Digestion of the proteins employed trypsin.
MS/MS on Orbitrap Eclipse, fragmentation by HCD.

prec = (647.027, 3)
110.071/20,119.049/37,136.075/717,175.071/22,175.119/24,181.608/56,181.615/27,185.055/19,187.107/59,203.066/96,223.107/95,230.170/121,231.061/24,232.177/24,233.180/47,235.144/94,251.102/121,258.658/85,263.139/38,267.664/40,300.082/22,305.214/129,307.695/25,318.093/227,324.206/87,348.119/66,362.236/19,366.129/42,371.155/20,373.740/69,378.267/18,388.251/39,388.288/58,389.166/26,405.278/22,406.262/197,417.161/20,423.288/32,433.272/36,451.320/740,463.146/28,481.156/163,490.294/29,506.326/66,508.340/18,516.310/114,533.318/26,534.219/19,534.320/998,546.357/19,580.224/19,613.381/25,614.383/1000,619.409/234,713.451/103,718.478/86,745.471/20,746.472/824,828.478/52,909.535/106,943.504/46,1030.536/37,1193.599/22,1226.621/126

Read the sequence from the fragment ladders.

Precursor (3+) at m/z 647.027: neutral mass 1938.059 Da.

y ladder (C-terminus first), start = water + proton (19.018):
y1 451.320: +432.302 = K(+304.21)
y2 614.383: +163.063 = Y
y3 713.451: +99.068 = V
y4 828.478: +115.027 = D
y5 943.504: +115.026 = D
y6 1030.536: +87.032 = S
y7 1193.599: +163.063 = Y
From the last y ion to the intact peptide (MH+): 745.47 = a gap (residues unknown)

The b-ion series, read from the N-terminus, with a start of 1.007 (one proton):
b1 406.262: +405.255 = T with the terminal +304.21
b2 534.320: +128.058 = Q
b4 746.472: +212.152 = a gap that could be L/I + V
b5 909.535: +163.063 = Y
b? 1226.621: +317.086 = a gap (residues unknown)
Remainder from the last b ion to MH+ minus water: 694.43 = a gap (residues unknown)

That gives [TMTpro]-TQ(212.152 Da)YSDDVYK[TMTpro]; these steps do not settle the rest.

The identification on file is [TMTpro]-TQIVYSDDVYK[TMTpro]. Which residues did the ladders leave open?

IV weighs 212.152, for the gap of 212.152.
Total: 1938.060 Da calculated, 1938.059 Da from the precursor.

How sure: near certain
Peaks accounted for: 451.320 y1 | 614.383 y2 | 307.695 y2++ | 713.451 y3 | 828.478 y4 | 943.504 y5 | 1030.536 y6 | 1193.599 y7 | 406.262 b1 | 534.320 b2 | 746.472 b4 | 909.535 b5 | 1226.621 b8 | 516.310 b2-H2O | 378.267 a1 | 506.326 a2 | 619.409 a3 | 718.478 a4 | 175.071 internal-SD-CO | 185.055 internal-SD-H2O | 203.066 internal-SD | 223.107 internal-YS-CO | 231.061 internal-DD | 235.144 internal-VY-CO | 251.102 internal-YS | 263.139 internal-VY | 300.082 internal-SDD-H2O | 318.093 internal-SDD | 348.119 internal-YSD-H2O | 366.129 internal-YSD | 417.161 internal-SDDV | 481.156 internal-YSDD | 136.075 Y immonium | 305.214 intact tag